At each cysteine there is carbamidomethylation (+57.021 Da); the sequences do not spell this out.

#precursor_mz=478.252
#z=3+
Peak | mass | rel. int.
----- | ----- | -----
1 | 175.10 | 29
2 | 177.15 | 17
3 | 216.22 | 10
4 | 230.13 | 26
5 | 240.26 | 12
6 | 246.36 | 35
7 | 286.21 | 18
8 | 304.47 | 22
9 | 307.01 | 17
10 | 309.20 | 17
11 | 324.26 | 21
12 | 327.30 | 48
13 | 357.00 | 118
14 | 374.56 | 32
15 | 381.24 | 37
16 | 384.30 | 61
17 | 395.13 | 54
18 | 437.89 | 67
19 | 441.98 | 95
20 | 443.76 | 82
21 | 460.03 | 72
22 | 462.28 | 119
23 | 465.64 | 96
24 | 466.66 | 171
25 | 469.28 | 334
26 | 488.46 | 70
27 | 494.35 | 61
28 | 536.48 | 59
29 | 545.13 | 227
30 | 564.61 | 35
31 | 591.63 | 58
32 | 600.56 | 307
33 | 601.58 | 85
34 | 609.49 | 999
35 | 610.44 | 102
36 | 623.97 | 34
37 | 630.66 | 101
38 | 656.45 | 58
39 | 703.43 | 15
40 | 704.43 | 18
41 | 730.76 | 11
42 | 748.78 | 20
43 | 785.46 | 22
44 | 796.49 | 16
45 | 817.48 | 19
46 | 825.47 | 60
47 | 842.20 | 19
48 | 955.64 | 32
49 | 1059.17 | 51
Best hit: SKETQEELNKAR (very high)
Mods: none
Formula: C58H101N19O23
Share of listed intensity explained: 48%
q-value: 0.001
Source protein: Golgin subfamily A member 5 (GOLGA5, Q8TBA6)
Precursor neutral mass: 1431.734 Da
Fragment annotation:
| m/z | ion |
|---|---|
| 609.49 | y10++ |
| 600.56 | y10-H2O++ |
| 545.13 | y9++ |
| 357.00 | y6-H2O++ |
| 488.46 | y4 |
| 494.35 | y8++ |
| 327.30 | b3-H2O |
| 246.36 | y2 |
| 374.56 | y3 |
| 175.10 | y1 |
| 703.43 | b6 |
| 216.22 | b2 |

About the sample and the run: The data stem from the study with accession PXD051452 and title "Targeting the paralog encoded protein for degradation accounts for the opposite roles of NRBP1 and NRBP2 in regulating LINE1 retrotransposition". Source species: Homo sapiens. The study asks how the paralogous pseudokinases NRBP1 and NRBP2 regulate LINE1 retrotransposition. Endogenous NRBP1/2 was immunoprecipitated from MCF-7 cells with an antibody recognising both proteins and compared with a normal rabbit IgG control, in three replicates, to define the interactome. The sample: strain: MCF-7; material: cells; extract: immunoprecipitate, in-gel trypsin digest. The protease here was trypsin. The fragment scans are low resolution (about ±0.5 m/z).